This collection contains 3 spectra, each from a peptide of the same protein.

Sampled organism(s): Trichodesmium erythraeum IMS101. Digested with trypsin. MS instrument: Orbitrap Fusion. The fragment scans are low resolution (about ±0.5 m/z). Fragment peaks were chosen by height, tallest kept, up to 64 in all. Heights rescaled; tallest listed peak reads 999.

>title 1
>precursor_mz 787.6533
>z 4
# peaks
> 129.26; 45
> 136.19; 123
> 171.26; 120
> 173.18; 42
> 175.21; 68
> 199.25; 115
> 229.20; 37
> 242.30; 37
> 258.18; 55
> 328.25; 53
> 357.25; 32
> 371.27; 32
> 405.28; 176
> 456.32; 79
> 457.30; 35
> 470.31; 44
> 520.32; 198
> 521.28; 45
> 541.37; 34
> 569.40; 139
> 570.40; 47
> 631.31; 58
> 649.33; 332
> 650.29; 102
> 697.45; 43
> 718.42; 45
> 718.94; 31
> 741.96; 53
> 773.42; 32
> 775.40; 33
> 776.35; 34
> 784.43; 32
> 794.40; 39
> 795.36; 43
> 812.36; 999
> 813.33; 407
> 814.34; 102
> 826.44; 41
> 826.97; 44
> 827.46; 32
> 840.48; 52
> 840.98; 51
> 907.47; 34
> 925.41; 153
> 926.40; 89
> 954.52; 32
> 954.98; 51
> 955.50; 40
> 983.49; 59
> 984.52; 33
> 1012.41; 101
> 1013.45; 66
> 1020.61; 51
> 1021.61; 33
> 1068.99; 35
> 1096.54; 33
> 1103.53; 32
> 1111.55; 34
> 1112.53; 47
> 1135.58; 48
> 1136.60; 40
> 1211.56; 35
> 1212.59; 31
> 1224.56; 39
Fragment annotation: y1 (175.21), y3 (405.28), y4 (520.32), y5 (649.33), y6 (812.36), y7 (925.41), y8 (1012.41), b2 (199.25), b3 (328.25), b4 (456.32), b5 (569.40), b6 (697.45), b15²⁺ (840.48), b17²⁺ (954.52), y5-H2O (631.31), y6-NH3 (795.36), y7-H2O (907.47), a2 (171.26), a5 (541.37), immonium Y (136.19), y4+i (521.28), b5+i (570.40), y5+i (650.29), y6+i (813.33), y7+i (926.40), y8+i (1013.45)
Match: VVEQLKPLLDKGDMIIDGGNSLYEDTER
Probability: 99%

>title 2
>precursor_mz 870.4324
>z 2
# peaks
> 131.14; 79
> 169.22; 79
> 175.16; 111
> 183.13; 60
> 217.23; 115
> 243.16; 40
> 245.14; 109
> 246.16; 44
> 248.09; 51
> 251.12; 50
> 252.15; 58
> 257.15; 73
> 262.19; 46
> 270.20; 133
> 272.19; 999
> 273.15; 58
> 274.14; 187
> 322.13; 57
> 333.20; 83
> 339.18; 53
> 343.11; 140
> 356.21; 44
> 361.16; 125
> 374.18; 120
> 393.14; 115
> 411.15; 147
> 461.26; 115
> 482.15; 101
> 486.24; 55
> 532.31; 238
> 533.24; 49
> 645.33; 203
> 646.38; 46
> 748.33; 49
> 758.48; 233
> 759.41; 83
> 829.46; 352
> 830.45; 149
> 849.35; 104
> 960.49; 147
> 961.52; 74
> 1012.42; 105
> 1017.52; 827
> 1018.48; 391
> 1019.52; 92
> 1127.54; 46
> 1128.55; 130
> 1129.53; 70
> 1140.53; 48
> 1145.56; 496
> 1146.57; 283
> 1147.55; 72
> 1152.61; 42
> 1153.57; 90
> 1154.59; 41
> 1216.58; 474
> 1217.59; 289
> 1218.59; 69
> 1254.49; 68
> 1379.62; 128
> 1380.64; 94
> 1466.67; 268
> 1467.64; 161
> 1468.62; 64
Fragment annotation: y1 (175.16), y2 (262.19), y3 (333.20), y4 (461.26), y5 (532.31), y6 (645.33), y7 (758.48), y8 (829.46), y9 (960.49), y10 (1017.52), y11 (1145.56), y12 (1216.58), y13 (1379.62), y14 (1466.67), b2 (274.14), b3 (361.16), y2-NH3 (245.14), y11-H2O (1127.54), y11-NH3 (1128.55), b2-NH3 (257.15), b3-H2O (343.11), y5+i (533.24), y6+i (646.38), y7+i (759.41), y8+i (830.45), y9+i (961.52), y10+i (1018.48), y11-NH3+i (1129.53), y11+i (1146.57), y12+i (1217.59), y13+i (1380.64), y14+i (1467.64)
Match: IC[+57.0215]SYAQGMALLAQASR
Probability: 99%

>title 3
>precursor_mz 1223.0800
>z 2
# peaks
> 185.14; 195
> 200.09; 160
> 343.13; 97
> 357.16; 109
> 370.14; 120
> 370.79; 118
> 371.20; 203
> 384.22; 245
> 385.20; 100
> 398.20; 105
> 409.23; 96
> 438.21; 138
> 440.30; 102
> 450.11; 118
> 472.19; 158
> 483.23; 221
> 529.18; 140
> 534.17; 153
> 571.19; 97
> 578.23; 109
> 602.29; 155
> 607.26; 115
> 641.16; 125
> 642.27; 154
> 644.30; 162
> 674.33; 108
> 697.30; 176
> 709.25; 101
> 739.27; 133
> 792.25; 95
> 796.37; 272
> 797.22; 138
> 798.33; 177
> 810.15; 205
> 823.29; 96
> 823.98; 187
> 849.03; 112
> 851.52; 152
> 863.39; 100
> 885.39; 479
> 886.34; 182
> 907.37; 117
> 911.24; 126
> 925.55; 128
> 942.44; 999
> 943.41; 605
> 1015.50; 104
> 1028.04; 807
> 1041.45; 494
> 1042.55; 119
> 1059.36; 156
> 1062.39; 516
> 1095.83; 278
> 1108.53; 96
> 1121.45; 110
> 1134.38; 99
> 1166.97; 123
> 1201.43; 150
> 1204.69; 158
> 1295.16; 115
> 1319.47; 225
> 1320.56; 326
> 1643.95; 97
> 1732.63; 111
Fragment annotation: y3 (409.23), y6 (674.33), y9 (885.39), y10 (942.44), y11 (1041.45), y12 (1204.69), y13 (1319.47), y17 (1732.63), y23²⁺ (1166.97), b2 (185.14), b4 (384.22), b5 (483.23), y4-NH3 (529.18), b11-H2O (1108.53), y9+i (886.34), y10+i (943.41), y11+i (1042.55)
Match: IAAQVDDGPC[+57.0215]VDYVGPGGAGHYVK
Probability: 99%

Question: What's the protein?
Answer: 6-phosphogluconate dehydrogenase, decarboxylating (Tery_1834, Q114I4).

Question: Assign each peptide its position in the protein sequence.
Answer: VVEQLKPLLDKGDMIIDGGNSLYEDTER (84-111), IAAQVDDGPCVDYVGPGGAGHYVK (160-183), ICSYAQGMALLAQASR (332-347).

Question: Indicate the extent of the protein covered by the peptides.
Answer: That is 68 of 473 residues, so 14%.